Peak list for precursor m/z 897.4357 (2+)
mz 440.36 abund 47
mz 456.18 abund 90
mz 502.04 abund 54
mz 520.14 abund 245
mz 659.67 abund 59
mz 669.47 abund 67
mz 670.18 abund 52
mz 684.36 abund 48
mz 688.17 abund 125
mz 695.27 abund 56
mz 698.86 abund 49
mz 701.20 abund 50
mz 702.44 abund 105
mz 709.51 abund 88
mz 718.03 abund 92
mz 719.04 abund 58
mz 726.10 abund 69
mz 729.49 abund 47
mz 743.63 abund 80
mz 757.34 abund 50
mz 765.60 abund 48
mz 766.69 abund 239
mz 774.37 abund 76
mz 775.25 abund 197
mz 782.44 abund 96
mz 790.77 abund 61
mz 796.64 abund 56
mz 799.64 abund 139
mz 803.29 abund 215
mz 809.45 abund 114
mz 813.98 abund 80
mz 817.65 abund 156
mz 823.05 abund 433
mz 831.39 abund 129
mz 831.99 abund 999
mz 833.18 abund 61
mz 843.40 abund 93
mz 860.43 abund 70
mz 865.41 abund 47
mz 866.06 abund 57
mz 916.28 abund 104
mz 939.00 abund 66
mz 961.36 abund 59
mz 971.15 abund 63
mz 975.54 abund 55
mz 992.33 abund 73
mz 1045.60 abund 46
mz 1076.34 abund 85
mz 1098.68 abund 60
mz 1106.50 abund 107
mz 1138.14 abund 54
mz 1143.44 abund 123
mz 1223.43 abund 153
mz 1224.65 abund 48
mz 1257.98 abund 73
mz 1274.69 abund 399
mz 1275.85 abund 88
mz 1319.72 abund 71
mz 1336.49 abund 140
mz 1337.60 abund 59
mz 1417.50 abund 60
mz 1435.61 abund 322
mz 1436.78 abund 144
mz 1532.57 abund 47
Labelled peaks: y10 (1106.50), y12 (1274.69), b4 (520.14), b6 (688.17), b7 (803.29), b8 (860.43), b9 (961.36), b10 (1076.34), b11 (1223.43), b12 (1336.49), b13 (1435.61), b15^2+ (831.99), y14-18^2+ (757.34), b4-18 (502.04), b6-18 (670.18), b13-18 (1417.50), b14-17 (1532.57), b15-18^2+ (823.05), a7 (775.25), y12 M+1 (1275.85), b12 M+1 (1337.60), b13 M+1 (1436.78)
Ranking: {"DM[Oxidation]KEPADGTDFLVNLI": "99%"}
PTMs: oxidation on M2; Formula: C78H124N18O28S; Calculated monoisotopic mass: 1792.8553 Da; Precursor mass error: +0.9 ppm; Intensity explained: 55%; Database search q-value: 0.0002; Source protein: Elongation factor 2 (eft201, O14460); Location: 88-103; Taxon: Schizosaccharomyces pombe

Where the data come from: Source organism: Schizosaccharomyces pombe OY26. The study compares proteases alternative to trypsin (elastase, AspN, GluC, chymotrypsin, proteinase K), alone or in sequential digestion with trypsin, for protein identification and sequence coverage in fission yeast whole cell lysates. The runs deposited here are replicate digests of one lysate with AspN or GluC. Sample conditions: strain: oy26; material: whole cell lysate; extract: in-gel digest with AspN. Peptides were produced with Asp-N as the protease. Instrument: LTQ Orbitrap Elite (fragmentation by CID). Low-resolution MS/MS; allow 0.5 m/z on fragment masses.